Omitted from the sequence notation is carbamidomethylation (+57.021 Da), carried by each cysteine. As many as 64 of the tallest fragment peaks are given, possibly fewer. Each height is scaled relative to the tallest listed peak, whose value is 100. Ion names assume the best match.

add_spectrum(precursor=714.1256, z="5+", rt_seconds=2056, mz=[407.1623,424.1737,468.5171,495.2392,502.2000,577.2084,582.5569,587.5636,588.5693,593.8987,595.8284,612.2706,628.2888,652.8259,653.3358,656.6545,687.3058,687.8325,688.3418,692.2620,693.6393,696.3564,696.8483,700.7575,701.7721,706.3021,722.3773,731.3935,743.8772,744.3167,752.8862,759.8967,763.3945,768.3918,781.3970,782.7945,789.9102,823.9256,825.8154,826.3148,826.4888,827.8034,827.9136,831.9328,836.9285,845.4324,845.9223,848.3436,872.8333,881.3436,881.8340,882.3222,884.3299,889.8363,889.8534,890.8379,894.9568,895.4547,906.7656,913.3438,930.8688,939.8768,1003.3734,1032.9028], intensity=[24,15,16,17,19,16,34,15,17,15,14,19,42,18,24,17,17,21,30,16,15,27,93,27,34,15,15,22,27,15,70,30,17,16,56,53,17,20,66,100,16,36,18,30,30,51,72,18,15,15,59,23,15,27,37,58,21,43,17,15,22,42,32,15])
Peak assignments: y6 706.30, y8 +HC 1003.37, y8²⁺ 502.20, y11²⁺ +MEH 700.76, y13²⁺ +SY 825.82, y14²⁺ +Q 889.85, b11²⁺ 652.83, b12²⁺ +S 696.36, b13²⁺ +I 752.89, b14²⁺ +G 781.40, b15²⁺ +Q 845.43, b16²⁺ +V 894.96, y7-H2O 848.34, y11-NH3²⁺ 692.26, y14-NH3²⁺ 881.34, y15-NH3²⁺ 930.87, b8-H2O²⁺ 495.24, b12-NH3²⁺ 687.83, b13-H2O²⁺ 743.88, b15-NH3²⁺ 836.93, y13²⁺ 13C 826.31, b16²⁺ 13C 895.45
Call: ENAHDK[+43.0058]IRPISSIGQVQSYMEHHCNNSTDR
Reliability: unlikely, 35%
Neutral mass: 3565.592 Da

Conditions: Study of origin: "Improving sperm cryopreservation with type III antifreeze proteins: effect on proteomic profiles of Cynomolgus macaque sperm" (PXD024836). Recorded for this sample: organism: Macaca fascicularis; material: sperm. Proteins were cut into peptides with trypsin. Recorded on timsTOF Pro.